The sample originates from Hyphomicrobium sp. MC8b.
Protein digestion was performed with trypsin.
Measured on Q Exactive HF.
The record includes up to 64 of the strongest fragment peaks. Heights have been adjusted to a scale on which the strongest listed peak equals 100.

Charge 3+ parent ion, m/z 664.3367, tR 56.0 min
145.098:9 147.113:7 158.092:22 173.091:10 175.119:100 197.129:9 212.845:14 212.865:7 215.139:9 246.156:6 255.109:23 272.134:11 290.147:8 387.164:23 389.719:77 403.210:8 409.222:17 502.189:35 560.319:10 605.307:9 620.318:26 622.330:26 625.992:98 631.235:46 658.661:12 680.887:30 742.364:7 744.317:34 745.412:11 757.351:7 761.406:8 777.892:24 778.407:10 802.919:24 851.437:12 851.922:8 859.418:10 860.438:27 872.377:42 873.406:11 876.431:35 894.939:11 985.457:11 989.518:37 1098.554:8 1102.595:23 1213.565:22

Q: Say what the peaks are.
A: 175.119 [y1 +R], 246.156 [y2 +A], 409.222 [y3 +Y], 622.330 [y5 +NV], 389.719 [y6²⁺ +R], 560.319 [y9²⁺ +ILD], 680.887 [y11²⁺ +LQ], 745.412 [y12²⁺ +E], 802.919 [y13²⁺ +D], 860.438 [y14²⁺ +D], 625.992 [y15³⁺ +R], 272.134 [b2 +DR], 387.164 [b3 +D], 502.189 [b4 +D], 631.235 [b5 +E], 744.317 [b6 +L], 872.377 [b7 +Q], 985.457 [b8 +I], 1098.554 [b9 +L], 1213.565 [b10 +D], 742.364 [b12²⁺ +RN], 158.092 [y1-NH3], 605.307 [y5-NH3], 761.406 [y6-NH3], 876.431 [y7-NH3], 989.518 [y8-NH3], 1102.595 [y9-NH3], 851.437 [y14-H2O²⁺], 851.922 [y14-NH3²⁺], 255.109 [b2-NH3], 658.661 [precursor-NH3³⁺]

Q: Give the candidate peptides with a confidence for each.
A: DRDDELQILDRNVYAR 99%